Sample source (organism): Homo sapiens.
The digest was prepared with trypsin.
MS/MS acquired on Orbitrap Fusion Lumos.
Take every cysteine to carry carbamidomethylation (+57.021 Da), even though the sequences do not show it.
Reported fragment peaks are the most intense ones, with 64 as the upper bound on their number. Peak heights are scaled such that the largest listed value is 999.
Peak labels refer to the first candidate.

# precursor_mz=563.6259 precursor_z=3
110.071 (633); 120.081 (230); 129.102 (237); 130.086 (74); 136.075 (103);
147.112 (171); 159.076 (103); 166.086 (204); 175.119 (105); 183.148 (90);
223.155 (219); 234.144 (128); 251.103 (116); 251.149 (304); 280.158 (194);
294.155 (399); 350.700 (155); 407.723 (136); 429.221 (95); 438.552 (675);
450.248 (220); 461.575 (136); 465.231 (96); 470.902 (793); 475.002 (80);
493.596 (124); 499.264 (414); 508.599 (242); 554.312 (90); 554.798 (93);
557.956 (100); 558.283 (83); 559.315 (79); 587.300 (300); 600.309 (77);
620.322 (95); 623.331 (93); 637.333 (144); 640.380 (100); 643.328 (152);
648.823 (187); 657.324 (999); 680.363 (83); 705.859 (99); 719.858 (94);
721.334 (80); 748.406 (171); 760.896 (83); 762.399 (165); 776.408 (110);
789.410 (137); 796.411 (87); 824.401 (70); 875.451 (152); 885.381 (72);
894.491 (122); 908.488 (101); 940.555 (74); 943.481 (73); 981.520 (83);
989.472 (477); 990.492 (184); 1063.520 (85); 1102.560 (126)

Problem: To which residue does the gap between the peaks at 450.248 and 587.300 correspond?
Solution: Gap 137.052: histidine (H), residue mass 137.059.

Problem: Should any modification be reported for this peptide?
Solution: Nope.

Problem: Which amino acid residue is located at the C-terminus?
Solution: F (phenylalanine).

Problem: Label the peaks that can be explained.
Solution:
166.086  y1 +F
875.451  y7
989.472  y8 +N
1102.560  y9 +L
620.322  y10^2 +H
719.858  y12^2 +AQ
776.408  y13^2 +L
251.149  b2 +HL
450.248  b4 +AQ
587.300  b5 +H
294.155  b5^2
350.700  b6^2 +L
407.723  b7^2 +N
600.309  b10^2 +NDR
657.324  b11^2 +N
705.859  b12^2 +P
762.399  b13^2 +L
429.221  y7-18^2
796.411  b7-18
648.823  b11-17^2
223.155  a2
559.315  a5
557.956  prec-17^3
110.071  immonium H
120.081  immonium F

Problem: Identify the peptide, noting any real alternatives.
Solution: HLAQHLNNDRNPLF (confident, 99%)

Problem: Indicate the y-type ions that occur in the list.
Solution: y1, y7, y8, y9, y10, y12 and y13.

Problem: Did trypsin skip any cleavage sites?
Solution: The enzyme failed to cut after R10, giving a count of 1.